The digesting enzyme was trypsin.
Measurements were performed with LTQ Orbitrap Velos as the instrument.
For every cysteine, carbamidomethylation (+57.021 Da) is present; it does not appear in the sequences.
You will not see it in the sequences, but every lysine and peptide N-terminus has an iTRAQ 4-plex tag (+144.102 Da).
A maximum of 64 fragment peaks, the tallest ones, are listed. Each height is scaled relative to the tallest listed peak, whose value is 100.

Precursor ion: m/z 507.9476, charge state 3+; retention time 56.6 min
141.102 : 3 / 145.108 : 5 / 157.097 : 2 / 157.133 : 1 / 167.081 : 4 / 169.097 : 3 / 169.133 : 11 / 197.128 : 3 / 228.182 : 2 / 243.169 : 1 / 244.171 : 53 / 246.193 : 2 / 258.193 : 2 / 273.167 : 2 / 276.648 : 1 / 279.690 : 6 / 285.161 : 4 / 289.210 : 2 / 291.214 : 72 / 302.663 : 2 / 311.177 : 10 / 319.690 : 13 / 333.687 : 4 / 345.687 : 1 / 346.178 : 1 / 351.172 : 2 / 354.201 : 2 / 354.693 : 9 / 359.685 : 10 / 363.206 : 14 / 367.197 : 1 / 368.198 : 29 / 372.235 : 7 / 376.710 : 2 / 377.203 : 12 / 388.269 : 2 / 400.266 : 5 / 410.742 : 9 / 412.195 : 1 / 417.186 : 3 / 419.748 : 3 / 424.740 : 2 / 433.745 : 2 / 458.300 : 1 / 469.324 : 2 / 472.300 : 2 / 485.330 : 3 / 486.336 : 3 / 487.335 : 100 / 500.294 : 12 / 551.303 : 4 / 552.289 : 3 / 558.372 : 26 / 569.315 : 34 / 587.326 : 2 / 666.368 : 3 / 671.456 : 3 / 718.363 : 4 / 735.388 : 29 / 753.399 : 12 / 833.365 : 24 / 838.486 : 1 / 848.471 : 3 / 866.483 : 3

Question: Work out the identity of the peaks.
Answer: int(AP-CO) at 141.10, cleaved tag at 145.11, int(AP) at 169.10, int(PV-CO) at 169.13, int(PV) at 197.13, y3++ at 244.17, b1 at 258.19, y4++ at 279.69, y1 at 291.21, b2 at 372.24, y3-H2O at 469.32, a3 at 472.30, y3 at 487.34, b3 at 500.29, y4 at 558.37, b4-H3PO4 at 569.32, b5-H3PO4 at 666.37, y5 at 671.46, b6-H3PO4 at 753.40, b6-H2O at 833.37, b7-H3PO4 at 866.48

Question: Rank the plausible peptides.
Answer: LNQS[Phospho]PSLAPVK
Confidence: confident, 98%

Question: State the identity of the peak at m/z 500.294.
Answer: m/z 500.294 is assigned as b3, that is, the first 3 residues (LNQ), charge 1+.

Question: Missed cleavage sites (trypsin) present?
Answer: Zero.

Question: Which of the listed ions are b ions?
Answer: b1, b2 and b3.

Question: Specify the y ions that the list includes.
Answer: y1, y3, y4 and y5.